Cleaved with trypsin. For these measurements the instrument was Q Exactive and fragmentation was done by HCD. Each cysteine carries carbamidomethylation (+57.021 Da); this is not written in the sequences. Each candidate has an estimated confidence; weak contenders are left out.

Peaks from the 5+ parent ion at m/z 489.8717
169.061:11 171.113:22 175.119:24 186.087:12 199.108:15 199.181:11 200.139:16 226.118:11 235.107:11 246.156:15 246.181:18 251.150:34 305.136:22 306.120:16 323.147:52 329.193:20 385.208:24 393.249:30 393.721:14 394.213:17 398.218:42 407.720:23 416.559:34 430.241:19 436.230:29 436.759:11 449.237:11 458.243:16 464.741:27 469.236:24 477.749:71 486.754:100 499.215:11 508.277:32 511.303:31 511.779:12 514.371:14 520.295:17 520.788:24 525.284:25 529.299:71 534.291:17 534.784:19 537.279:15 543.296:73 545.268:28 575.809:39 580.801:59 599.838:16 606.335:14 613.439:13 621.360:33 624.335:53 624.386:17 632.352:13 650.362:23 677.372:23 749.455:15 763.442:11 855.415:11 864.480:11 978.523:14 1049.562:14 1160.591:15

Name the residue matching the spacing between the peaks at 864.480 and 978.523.
The interval measures 114.043 and matches asparagine (N), residue mass 114.043.

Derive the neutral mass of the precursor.
(m/z − 1.00728) × 5 = 2444.322 Da.

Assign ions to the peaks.
ion	m/z
y2	246.181
y3	393.249
y4	508.277
y5	621.360
y6	749.455
y7	864.480
y8	978.523
y9	1049.562
y9(2+)	525.284
y10(2+)	575.809
y11(2+)	624.335
y11(3+)	416.559
b2	186.087
b3	323.147
b4	436.230
b6	606.335
b7	677.372
b8(2+)	407.720
b9(2+)	458.243
b10(2+)	486.754
b11(2+)	543.296
b12(2+)	599.838
b2-17	169.061
b3-18	305.136
b3-17	306.120
b9-18(2+)	449.237
b10-18(2+)	477.749
b11-18(2+)	534.291
b11-17(2+)	534.784
int(LG)	171.113
int(PT)	199.108
int(HL)	251.150
int(PTAND)	499.215

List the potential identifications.
ANHLGLAHTGLLPTANDKIDFVK, very strong

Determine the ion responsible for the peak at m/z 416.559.
m/z 416.559 is y11(3+): the last 11 residues (PTANDKIDFVK), charge 3+.